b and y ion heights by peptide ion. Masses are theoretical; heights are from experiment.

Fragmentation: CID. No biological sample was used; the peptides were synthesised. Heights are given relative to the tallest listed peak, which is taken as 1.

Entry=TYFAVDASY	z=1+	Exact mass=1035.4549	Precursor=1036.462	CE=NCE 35
| Product m/z | Relative intensity | assignment |
| :-: | :-: | :-: |
| 412.187 | 0.04 | b3 |
| 455.177 | 0.03 | y4 |
| 483.224 | 0.11 | b4 |
| 554.246 | 0.17 | y5 |
| 582.292 | 0.24 | b5 |
| 625.283 | 0.07 | y6 |
| 697.319 | 0.21 | b6 |
| 768.356 | 0.58 | b7 |
| 772.351 | 0.21 | y7 |
| 855.388 | 1.00 | b8 |
//

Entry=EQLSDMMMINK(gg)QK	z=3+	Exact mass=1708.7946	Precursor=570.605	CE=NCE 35
| Product m/z | Relative intensity | assignment |
| :-: | :-: | :-: |
| 316.180 | 0.01 | y4++ |
| 372.722 | 0.03 | y5++ |
| 438.242 | 0.04 | y6++ |
| 503.762 | 0.02 | y7++ |
| 517.309 | 0.01 | y3 |
| 626.796 | 0.10 | y9++ |
| 631.352 | 0.05 | y4 |
| 670.312 | 1.00 | y10++ |
| 718.323 | 0.02 | b11++ |
| 726.854 | 0.29 | y11++ |
| 744.436 | 0.02 | y5 |
| 875.477 | 0.02 | y6 |
//

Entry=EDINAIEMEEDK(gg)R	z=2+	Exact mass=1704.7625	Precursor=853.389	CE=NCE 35
| Product m/z | Relative intensity | assignment |
| :-: | :-: | :-: |
| 358.161 | 0.03 | b3 |
| 417.257 | 0.33 | y2 |
| 472.204 | 0.02 | b4 |
| 525.730 | 0.14 | y7++ |
| 532.284 | 0.10 | y3 |
| 543.241 | 0.18 | b5 |
| 582.272 | 0.02 | y8++ |
| 617.790 | 0.05 | y9++ |
| 656.325 | 0.13 | b6 |
| 661.326 | 0.20 | y4 |
| 674.812 | 0.13 | y10++ |
| 731.354 | 0.20 | y11++ |
| 766.333 | 0.01 | b12++ |
| 785.368 | 0.13 | b7 |
| 788.867 | 0.07 | y12++ |
| 790.369 | 0.34 | y5 |
| 916.408 | 0.06 | b8 |
| 921.409 | 0.54 | y6 |
| 1045.451 | 0.09 | b9 |
| 1050.452 | 1.00 | y7 |
| 1163.536 | 0.42 | y8 |
| 1174.493 | 0.06 | b10 |
| 1234.573 | 0.16 | y9 |
| 1289.520 | 0.11 | b11 |
| 1348.616 | 0.04 | y10 |
| 1531.658 | 0.03 | b12 |
//

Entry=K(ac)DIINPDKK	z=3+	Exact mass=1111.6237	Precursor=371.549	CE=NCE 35
| Product m/z | Relative intensity | assignment |
| :-: | :-: | :-: |
| 138.108 | 0.18 | y2++ |
| 147.113 | 0.12 | y1 |
| 200.116 | 0.06 | b3++ |
| 244.147 | 0.62 | y4++ |
| 256.658 | 0.16 | b4++ |
| 275.208 | 0.32 | y2 |
| 286.140 | 0.33 | b2 |
| 301.169 | 0.24 | y5++ |
| 313.679 | 0.07 | b5++ |
| 357.711 | 0.22 | y6++ |
| 362.205 | 0.57 | b6++ |
| 390.235 | 0.06 | y3 |
| 399.224 | 0.78 | b3 |
| 414.253 | 0.29 | y7++ |
| 419.719 | 0.04 | b7++ |
| 471.766 | 0.30 | y8++ |
| 483.766 | 0.25 | b8++ |
| 487.287 | 1.00 | y4 |
| 512.308 | 0.73 | b4 |
| 601.330 | 0.10 | y5 |
| 626.351 | 0.24 | b5 |
| 714.414 | 0.01 | y6 |
| 838.430 | 0.11 | b7 |
//

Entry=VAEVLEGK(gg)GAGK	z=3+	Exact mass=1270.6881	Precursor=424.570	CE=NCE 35
| Product m/z | Relative intensity | assignment |
| :-: | :-: | :-: |
| 171.113 | 0.15 | b2 |
| 204.134 | 0.04 | y2 |
| 275.171 | 0.01 | y3 |
| 287.669 | 0.03 | y5++ |
| 300.155 | 0.08 | b3 |
| 316.180 | 0.09 | y6++ |
| 332.193 | 0.11 | y4 |
| 380.701 | 0.04 | y7++ |
| 399.224 | 0.05 | b4 |
| 437.243 | 0.17 | y8++ |
| 470.759 | 0.01 | b8++ |
| 486.777 | 0.22 | y9++ |
| 512.308 | 0.04 | b5 |
| 551.299 | 1.00 | y10++ |
| 574.331 | 0.02 | y5 |
| 586.817 | 0.79 | y11++ |
| 631.352 | 0.11 | y6 |
| 641.350 | 0.03 | b6 |
| 760.395 | 0.06 | y7 |
| 873.479 | 0.04 | y8 |
//

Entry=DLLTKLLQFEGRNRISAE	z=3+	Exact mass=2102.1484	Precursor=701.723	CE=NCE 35
| Product m/z | Relative intensity | assignment |
| :-: | :-: | :-: |
| 229.118 | 0.09 | b2 |
| 342.202 | 0.04 | b3 |
| 443.250 | 0.07 | b4 |
| 451.744 | 0.27 | y8++ |
| 516.265 | 0.03 | y9++ |
| 571.345 | 0.03 | b5 |
| 575.315 | 0.03 | y5 |
| 589.799 | 0.07 | y10++ |
| 601.345 | 0.01 | b10++ |
| 653.829 | 0.10 | y11++ |
| 684.429 | 0.10 | b6 |
| 710.371 | 0.29 | y12++ |
| 766.913 | 0.73 | y13++ |
| 797.513 | 0.03 | b7 |
| 830.960 | 1.00 | y14++ |
| 842.978 | 0.01 | b14++ |
| 881.484 | 0.99 | y15++ |
| 902.480 | 0.03 | y8 |
| 925.572 | 0.03 | b8 |
| 938.026 | 0.76 | y16++ |
| 978.555 | 0.03 | b17++ |
| 1201.683 | 0.01 | b10 |
//

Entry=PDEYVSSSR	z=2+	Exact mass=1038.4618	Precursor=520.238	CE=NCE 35
| Product m/z | Relative intensity | assignment |
| :-: | :-: | :-: |
| 175.119 | 0.04 | y1 |
| 213.087 | 0.34 | b2 |
| 218.611 | 0.01 | y4++ |
| 262.151 | 0.07 | y2 |
| 342.130 | 0.44 | b3 |
| 349.183 | 0.16 | y3 |
| 349.677 | 0.02 | y6++ |
| 414.198 | 0.01 | y7++ |
| 436.215 | 1.00 | y4 |
| 471.712 | 0.02 | y8++ |
| 505.193 | 0.55 | b4 |
| 535.283 | 0.81 | y5 |
| 604.261 | 0.28 | b5 |
| 691.293 | 0.06 | b6 |
| 698.347 | 0.67 | y6 |
| 778.325 | 0.01 | b7 |
| 827.389 | 0.71 | y7 |
| 865.357 | 0.02 | b8 |
| 942.416 | 0.35 | y8 |
//

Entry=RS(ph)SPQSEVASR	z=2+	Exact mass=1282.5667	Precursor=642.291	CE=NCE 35
| Product m/z | Relative intensity | assignment |
| :-: | :-: | :-: |
| 262.151 | 0.19 | y2 |
| 281.153 | 0.01 | y5++ |
| 324.107 | 0.47 | b2 |
| 324.669 | 0.08 | y6++ |
| 333.188 | 0.30 | y3 |
| 388.698 | 0.02 | y7++ |
| 411.139 | 0.09 | b3 |
| 432.257 | 0.66 | y4 |
| 437.225 | 0.02 | y8++ |
| 476.200 | 0.05 | b8++ |
| 480.741 | 0.06 | y9++ |
| 508.192 | 0.20 | b4 |
| 555.235 | 0.11 | b10++ |
| 561.299 | 0.34 | y5 |
| 564.240 | 0.33 | y10++ |
| 636.250 | 0.01 | b5 |
| 648.331 | 0.09 | y6 |
| 723.282 | 0.03 | b6 |
| 776.390 | 0.13 | y7 |
| 852.325 | 0.16 | b7 |
| 873.442 | 1.00 | y8 |
| 951.393 | 0.23 | b8 |
| 960.474 | 0.94 | y9 |
| 1022.430 | 0.25 | b9 |
| 1109.462 | 0.23 | b10 |
| 1127.473 | 0.16 | y10 |
//

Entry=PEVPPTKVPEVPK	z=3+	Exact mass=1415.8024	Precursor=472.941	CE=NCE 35
| Product m/z | Relative intensity | assignment |
| :-: | :-: | :-: |
| 147.113 | 0.02 | y1 |
| 227.103 | 0.37 | b2 |
| 244.166 | 0.19 | y2 |
| 285.168 | 0.15 | y5++ |
| 326.171 | 0.32 | b3 |
| 334.703 | 0.09 | y6++ |
| 343.234 | 0.14 | y3 |
| 375.213 | 0.04 | b7++ |
| 398.750 | 0.06 | y7++ |
| 423.224 | 0.06 | b4 |
| 424.747 | 0.40 | b8++ |
| 449.274 | 0.03 | y8++ |
| 497.800 | 0.06 | y9++ |
| 537.795 | 0.19 | b10++ |
| 546.327 | 0.76 | y10++ |
| 569.329 | 1.00 | y5 |
| 587.329 | 0.27 | b11++ |
| 595.861 | 0.62 | y11++ |
| 621.324 | 0.19 | b6 |
| 635.856 | 0.03 | b12++ |
| 660.382 | 0.30 | y12++ |
| 668.398 | 0.24 | y6 |
| 749.419 | 0.16 | b7 |
| 796.493 | 0.04 | y7 |
| 848.488 | 0.10 | b8 |
| 994.593 | 0.03 | y9 |
| 1074.583 | 0.01 | b10 |
//

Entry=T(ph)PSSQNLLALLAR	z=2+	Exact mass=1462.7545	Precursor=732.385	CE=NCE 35
| Product m/z | Relative intensity | assignment |
| :-: | :-: | :-: |
| 246.156 | 0.31 | y2 |
| 279.074 | 0.16 | b2 |
| 359.240 | 0.76 | y3 |
| 366.106 | 0.03 | b3 |
| 453.138 | 0.03 | b4 |
| 472.324 | 0.82 | y4 |
| 506.319 | 0.09 | y9++ |
| 543.361 | 1.00 | y5 |
| 549.835 | 0.09 | y10++ |
| 581.197 | 0.04 | b5 |
| 593.351 | 0.77 | y11++ |
| 641.878 | 0.41 | y12++ |
| 656.445 | 0.86 | y6 |
| 695.240 | 0.06 | b6 |
| 769.529 | 0.19 | y7 |
| 808.324 | 0.05 | b7 |
| 883.572 | 0.43 | y8 |
| 921.408 | 0.06 | b8 |
| 992.445 | 0.06 | b9 |
| 1011.631 | 0.26 | y9 |
| 1098.663 | 0.50 | y10 |
| 1105.529 | 0.11 | b10 |
| 1185.695 | 0.19 | y11 |
| 1218.613 | 0.08 | b11 |
| 1282.748 | 0.02 | y12 |
| 1289.650 | 0.06 | b12 |
//

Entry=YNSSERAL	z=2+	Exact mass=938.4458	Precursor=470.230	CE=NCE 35
| Product m/z | Relative intensity | assignment |
| :-: | :-: | :-: |
| 203.139 | 0.03 | y2 |
| 278.114 | 0.61 | b2 |
| 359.240 | 0.07 | y3 |
| 365.146 | 0.10 | b3 |
| 369.164 | 0.01 | b6++ |
| 388.698 | 0.03 | y7++ |
| 404.683 | 0.14 | b7++ |
| 452.178 | 0.49 | b4 |
| 488.283 | 0.11 | y4 |
| 575.315 | 0.24 | y5 |
| 662.347 | 1.00 | y6 |
| 737.321 | 0.03 | b6 |
| 776.390 | 0.08 | y7 |
| 808.358 | 0.06 | b7 |
//

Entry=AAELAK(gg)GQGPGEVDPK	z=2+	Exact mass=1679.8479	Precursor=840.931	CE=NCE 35
| Product m/z | Relative intensity | assignment |
| :-: | :-: | :-: |
| 244.166 | 0.15 | y2 |
| 272.124 | 0.01 | b3 |
| 359.193 | 0.05 | y3 |
| 385.208 | 0.03 | b4 |
| 456.245 | 0.04 | b5 |
| 458.261 | 0.04 | y4 |
| 587.304 | 0.01 | y5 |
| 612.304 | 0.01 | b12++ |
| 613.312 | 0.03 | y11++ |
| 648.831 | 0.03 | y12++ |
| 698.383 | 0.19 | b6 |
| 705.373 | 0.06 | y13++ |
| 719.352 | 0.01 | b14++ |
| 741.378 | 0.14 | y7 |
| 755.405 | 0.04 | b7 |
| 769.894 | 0.03 | y14++ |
| 798.399 | 0.27 | y8 |
| 883.463 | 0.13 | b8 |
| 926.458 | 0.03 | y9 |
| 940.485 | 0.06 | b9 |
| 983.479 | 0.37 | y10 |
| 1094.559 | 0.01 | b11 |
| 1223.601 | 0.05 | b12 |
| 1225.617 | 0.10 | y11 |
| 1296.654 | 0.04 | y12 |
| 1322.670 | 0.11 | b13 |
| 1437.697 | 1.00 | b14 |
//

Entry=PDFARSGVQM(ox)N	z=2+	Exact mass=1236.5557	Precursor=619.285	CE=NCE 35
| Product m/z | Relative intensity | assignment |
| :-: | :-: | :-: |
| 213.087 | 0.11 | b2 |
| 280.096 | 0.18 | y2 |
| 360.155 | 0.09 | b3 |
| 404.193 | 0.01 | y7++ |
| 408.155 | 0.13 | y3 |
| 415.711 | 0.02 | b8++ |
| 431.193 | 0.06 | b4 |
| 479.741 | 0.26 | b9++ |
| 507.223 | 0.08 | y4 |
| 513.245 | 0.13 | y9++ |
| 553.258 | 0.57 | b10++ |
| 564.245 | 0.04 | y5 |
| 570.759 | 0.09 | y10++ |
| 587.294 | 1.00 | b5 |
| 651.277 | 0.15 | y6 |
| 674.326 | 0.10 | b6 |
| 731.347 | 0.10 | b7 |
| 807.378 | 0.18 | y7 |
| 830.416 | 0.69 | b8 |
| 878.415 | 0.14 | y8 |
| 958.474 | 0.53 | b9 |
| 1025.483 | 0.23 | y9 |
| 1105.510 | 0.03 | b10 |
| 1140.510 | 0.06 | y10 |
//

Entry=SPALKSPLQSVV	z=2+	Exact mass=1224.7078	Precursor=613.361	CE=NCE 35
| Product m/z | Relative intensity | assignment |
| :-: | :-: | :-: |
| 217.155 | 0.02 | y2 |
| 256.129 | 0.06 | b3 |
| 304.187 | 0.02 | y3 |
| 341.200 | 0.03 | b7++ |
| 369.213 | 0.10 | b4 |
| 432.245 | 0.02 | y4 |
| 461.771 | 0.10 | b9++ |
| 497.308 | 0.14 | b5 |
| 505.287 | 0.23 | b10++ |
| 545.329 | 0.01 | y5 |
| 554.822 | 1.00 | b11++ |
| 569.845 | 0.01 | y11++ |
| 584.340 | 0.08 | b6 |
| 642.382 | 0.05 | y6 |
| 729.414 | 0.09 | y7 |
| 794.477 | 0.07 | b8 |
| 857.509 | 0.09 | y8 |
| 922.536 | 0.15 | b9 |
| 970.593 | 0.02 | y9 |
| 1009.568 | 0.07 | b10 |
| 1041.630 | 0.02 | y10 |
//